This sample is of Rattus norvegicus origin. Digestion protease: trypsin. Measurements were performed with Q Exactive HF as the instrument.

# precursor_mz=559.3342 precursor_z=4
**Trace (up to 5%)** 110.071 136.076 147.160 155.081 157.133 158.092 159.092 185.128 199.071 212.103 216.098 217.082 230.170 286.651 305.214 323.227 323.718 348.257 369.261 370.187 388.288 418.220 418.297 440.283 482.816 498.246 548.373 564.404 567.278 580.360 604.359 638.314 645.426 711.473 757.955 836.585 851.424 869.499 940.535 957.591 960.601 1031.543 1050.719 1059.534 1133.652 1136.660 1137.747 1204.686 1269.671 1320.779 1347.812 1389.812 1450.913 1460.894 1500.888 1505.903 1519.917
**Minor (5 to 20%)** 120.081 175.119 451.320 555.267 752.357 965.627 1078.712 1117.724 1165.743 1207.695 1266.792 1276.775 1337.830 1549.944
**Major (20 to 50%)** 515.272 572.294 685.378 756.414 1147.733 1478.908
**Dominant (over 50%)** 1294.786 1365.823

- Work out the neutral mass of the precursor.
  It is 2233.308 Da, since (m/z − 1.00728) × 4 gives that value.

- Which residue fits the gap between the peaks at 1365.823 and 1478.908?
  The spacing comes out at 113.085. That corresponds to leucine or isoleucine (L/I), residue mass 113.084.

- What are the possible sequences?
  * [TMTpro]-K[TMTpro]VELSEALALGPGWR (very high)

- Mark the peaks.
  {"155.081": "internal-GP", "157.133": "internal-AL-CO", "158.092": "y1-NH3", "159.092": "immonium W", "175.119": "y1", "185.128": "internal-AL", "199.071": "internal-SE-H2O", "212.103": "internal-GPG", "217.082": "internal-SE", "286.651": "y5++", "305.214": "intact tag", "369.261": "b1++", "418.220": "y3", "498.246": "y4-NH3", "515.272": "y4", "555.267": "y5-NH3", "572.294": "y5", "685.378": "y6", "756.414": "y7", "836.585": "b2", "869.499": "y8", "940.535": "y9", "965.627": "b3", "1050.719": "a4", "1078.712": "b4", "1137.747": "a5", "1147.733": "b5-H2O", "1165.743": "b5", "1266.792": "a6", "1276.775": "b6-H2O", "1294.786": "b6", "1337.830": "a7", "1347.812": "b7-H2O", "1365.823": "b7", "1450.913": "a8", "1460.894": "b8-H2O", "1478.908": "b8", "1549.944": "b9"}

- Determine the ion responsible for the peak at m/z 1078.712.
  Peak m/z 1078.712 -> b4: the first 4 residues (KVEL), charge 1+.

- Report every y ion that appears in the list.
  y1, y3, y4, y5, y6, y7, y8 and y9.

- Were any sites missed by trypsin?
  1, after K1.

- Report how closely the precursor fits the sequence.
  theoretical_mz=559.3343; error=-0.1 ppm.